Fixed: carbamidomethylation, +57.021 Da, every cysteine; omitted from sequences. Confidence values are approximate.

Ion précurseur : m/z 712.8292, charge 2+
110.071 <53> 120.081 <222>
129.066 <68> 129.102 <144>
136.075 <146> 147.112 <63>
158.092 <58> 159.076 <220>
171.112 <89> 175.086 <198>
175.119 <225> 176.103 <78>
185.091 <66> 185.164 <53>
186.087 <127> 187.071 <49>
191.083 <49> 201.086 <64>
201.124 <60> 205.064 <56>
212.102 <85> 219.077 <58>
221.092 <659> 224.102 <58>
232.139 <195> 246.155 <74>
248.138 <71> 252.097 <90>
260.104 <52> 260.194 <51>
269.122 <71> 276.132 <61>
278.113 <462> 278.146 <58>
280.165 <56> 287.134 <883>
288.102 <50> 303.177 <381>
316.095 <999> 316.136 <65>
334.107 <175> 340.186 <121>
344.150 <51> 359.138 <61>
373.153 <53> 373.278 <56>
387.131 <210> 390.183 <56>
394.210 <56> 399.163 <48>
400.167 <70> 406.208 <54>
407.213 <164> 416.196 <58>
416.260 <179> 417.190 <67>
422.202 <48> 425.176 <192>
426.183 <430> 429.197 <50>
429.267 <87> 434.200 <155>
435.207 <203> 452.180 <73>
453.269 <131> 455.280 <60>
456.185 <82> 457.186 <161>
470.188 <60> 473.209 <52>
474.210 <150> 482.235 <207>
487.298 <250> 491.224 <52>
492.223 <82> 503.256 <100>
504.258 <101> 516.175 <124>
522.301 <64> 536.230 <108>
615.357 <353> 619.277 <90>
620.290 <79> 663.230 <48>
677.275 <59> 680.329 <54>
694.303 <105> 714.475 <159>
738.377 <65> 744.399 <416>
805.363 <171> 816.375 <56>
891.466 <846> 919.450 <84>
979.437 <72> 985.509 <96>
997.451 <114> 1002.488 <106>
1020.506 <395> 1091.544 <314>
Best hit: EGM(+15.99)AEFEQALAGR
Reliability: secure
Elemental formula: C59H93N17O22S
Mass error: +2.6 ppm
Matched intensity: 38%
Neutral mass: 1423.644 Da
Order not shown by the fragments: E1-G2
Fragment matches:
- 120.08: F immonium
- 158.09: y1-17
- 159.08: a2
- 175.12: y1
- 187.07: b2
- 232.14: y2
- 303.18: y3
- 316.10: b3-18
- 334.11: b3
- 387.13: b4-18
- 416.26: y4
- 470.19: b5-64
- 487.30: y5
- 516.18: b5-18
- 615.36: y6
- 744.40: y7
- 891.47: y8
- 1020.51: y9
- 1091.54: y10

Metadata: For digestion, trypsin was used. MS/MS on Q Exactive, fragmentation by HCD.